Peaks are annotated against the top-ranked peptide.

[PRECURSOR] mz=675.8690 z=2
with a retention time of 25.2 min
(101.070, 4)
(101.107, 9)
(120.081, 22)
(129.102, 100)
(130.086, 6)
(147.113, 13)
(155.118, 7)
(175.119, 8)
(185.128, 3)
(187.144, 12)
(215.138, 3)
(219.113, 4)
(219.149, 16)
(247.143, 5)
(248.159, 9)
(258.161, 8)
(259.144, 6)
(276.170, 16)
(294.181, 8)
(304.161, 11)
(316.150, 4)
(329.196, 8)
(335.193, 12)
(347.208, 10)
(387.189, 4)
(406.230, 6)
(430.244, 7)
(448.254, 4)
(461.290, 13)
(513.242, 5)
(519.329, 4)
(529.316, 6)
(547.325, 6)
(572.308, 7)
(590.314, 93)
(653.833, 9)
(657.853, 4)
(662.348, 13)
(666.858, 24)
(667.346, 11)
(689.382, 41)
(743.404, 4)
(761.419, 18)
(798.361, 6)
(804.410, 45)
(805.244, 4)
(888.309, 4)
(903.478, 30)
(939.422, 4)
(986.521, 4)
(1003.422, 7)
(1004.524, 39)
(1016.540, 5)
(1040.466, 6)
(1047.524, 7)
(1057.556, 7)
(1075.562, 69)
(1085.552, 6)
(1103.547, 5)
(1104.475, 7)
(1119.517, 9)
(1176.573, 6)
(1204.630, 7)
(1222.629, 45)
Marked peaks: 147.113 (y1); 248.159 (y2); 335.193 (y3); 406.230 (y4); 590.314 (y6); 689.382 (y7); 804.410 (y8); 903.478 (y9); 1004.524 (y10); 1075.562 (y11); 1222.629 (y12); 276.170 (b2); 347.208 (b3); 448.254 (b4); 547.325 (b5); 662.348 (b6); 761.419 (b7); 1016.540 (b10); 1204.630 (b12); 129.102 (y1-H2O); 130.086 (y1-NH3); 572.308 (y6-H2O); 986.521 (y10-H2O); 1057.556 (y11-H2O); 258.161 (b2-H2O); 259.144 (b2-NH3); 329.196 (b3-H2O); 430.244 (b4-H2O); 529.316 (b5-H2O); 743.404 (b7-H2O); 1085.552 (b11-H2O); 101.107 (a1); 519.329 (a5); 666.858 (parent-H2O(2+)); 219.113 (int FA); 316.150 (int TVD); 387.189 (int ATVD); 120.081 (imm(F))
Suggested sequence: KFATVDVPSASTK - almost certain
Mods: none
Monoisotopic mass: 1349.7191 Da
Precursor error: +3.2 ppm
Matched intensity: 80%
Backbone bonds with an ion: 11 of 12
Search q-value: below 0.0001

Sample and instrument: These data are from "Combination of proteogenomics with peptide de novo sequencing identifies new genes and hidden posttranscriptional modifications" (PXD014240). The sample material stems from Sordaria macrospora. Sample details: strain: R19027 (wild type); genotype: wild type; genome: PRJNA391581; material: mycelium; time: 7 days; medium: BMM liquid medium; method: trypsin digestion, pH 8. Protein digestion was performed with trypsin.